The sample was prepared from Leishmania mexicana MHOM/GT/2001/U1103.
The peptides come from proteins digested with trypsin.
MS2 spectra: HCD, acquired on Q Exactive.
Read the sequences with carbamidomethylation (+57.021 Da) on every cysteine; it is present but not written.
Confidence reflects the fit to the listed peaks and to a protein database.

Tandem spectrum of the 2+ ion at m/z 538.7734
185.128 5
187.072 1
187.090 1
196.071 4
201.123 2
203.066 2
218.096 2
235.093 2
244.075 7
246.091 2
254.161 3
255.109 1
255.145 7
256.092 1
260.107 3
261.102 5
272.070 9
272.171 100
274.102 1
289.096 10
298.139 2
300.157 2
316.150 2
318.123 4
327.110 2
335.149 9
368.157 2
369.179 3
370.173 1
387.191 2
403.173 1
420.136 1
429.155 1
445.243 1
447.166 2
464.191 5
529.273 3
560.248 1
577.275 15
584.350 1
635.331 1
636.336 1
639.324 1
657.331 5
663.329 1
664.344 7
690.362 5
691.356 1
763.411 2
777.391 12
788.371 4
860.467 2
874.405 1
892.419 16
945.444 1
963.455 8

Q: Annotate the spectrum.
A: 335.149 is y2 +CR; 464.191 is y3 +E; 577.275 is y4 +I; 690.362 is y5 +I; 777.391 is y6 +S; 892.419 is y7 +D; 963.455 is y8 +A; 185.128 is b2 +LA; 300.157 is b3 +D; 387.191 is b4 +S; 318.123 is y2-NH3; 447.166 is y3-NH3; 560.248 is y4-NH3; 874.405 is y7-H2O; 945.444 is y8-H2O; 369.179 is b4-H2O; 256.092 is int. ADS-H2O; 274.102 is int. ADS; 298.139 is int. DSI-H2O; 316.150 is int. DSI

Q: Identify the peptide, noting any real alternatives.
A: LADSIIECR (99%)

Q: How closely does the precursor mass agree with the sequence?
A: From the calculated m/z, 538.7739, an error of -0.9 ppm follows.